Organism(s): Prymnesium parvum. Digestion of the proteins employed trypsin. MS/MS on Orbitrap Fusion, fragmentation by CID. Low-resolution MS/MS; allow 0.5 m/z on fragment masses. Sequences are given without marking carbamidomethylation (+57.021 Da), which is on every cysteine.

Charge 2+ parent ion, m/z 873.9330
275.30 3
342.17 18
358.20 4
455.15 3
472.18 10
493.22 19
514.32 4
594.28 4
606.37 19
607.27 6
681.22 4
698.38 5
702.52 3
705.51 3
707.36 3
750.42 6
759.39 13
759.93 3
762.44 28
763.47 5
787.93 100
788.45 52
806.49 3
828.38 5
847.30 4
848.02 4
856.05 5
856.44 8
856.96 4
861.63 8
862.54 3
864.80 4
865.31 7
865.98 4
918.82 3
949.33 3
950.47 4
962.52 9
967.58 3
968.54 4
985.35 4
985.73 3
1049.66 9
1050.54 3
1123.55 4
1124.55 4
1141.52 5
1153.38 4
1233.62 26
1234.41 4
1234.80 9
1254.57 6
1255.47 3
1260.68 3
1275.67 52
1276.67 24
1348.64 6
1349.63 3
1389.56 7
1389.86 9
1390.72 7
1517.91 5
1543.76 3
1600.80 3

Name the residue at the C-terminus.
Lysine [K].

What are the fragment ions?
y3 275.30
y5 493.22
y6 606.37
y7 705.51
y8 762.44
y9 861.63
y10 962.52
y11 1049.66
y13 1275.67
y14 1389.86
y15++ 759.39
b3 358.20
b4 472.18
b6 698.38
b9 985.35
b11 1141.52
b12 1254.57
b15 1543.76
b16 1600.80
b4-NH3 455.15
b6-NH3 681.22
b9-H2O 967.58
b9-NH3 968.54
b11-H2O 1123.55
b11-NH3 1124.55
y6 isotope 607.27
y8 isotope 763.47
y9 isotope 862.54
y11 isotope 1050.54
b12 isotope 1255.47
y13 isotope 1276.67
y14 isotope 1390.72

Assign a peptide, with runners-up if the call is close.
TQQNPESTVGVLSMAGK, 0.99

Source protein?
26S proteasome regulatory subunit RPN10 (AB1Y20_019070, A0AB34JU37), residues 41 to 57.

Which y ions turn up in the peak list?
y3, y5, y6, y7, y8, y9, y10, y11, y13, y14 and y15.

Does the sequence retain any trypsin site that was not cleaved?
Zero missed sites.

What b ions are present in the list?
b3, b4, b6, b9, b11, b12, b15 and b16.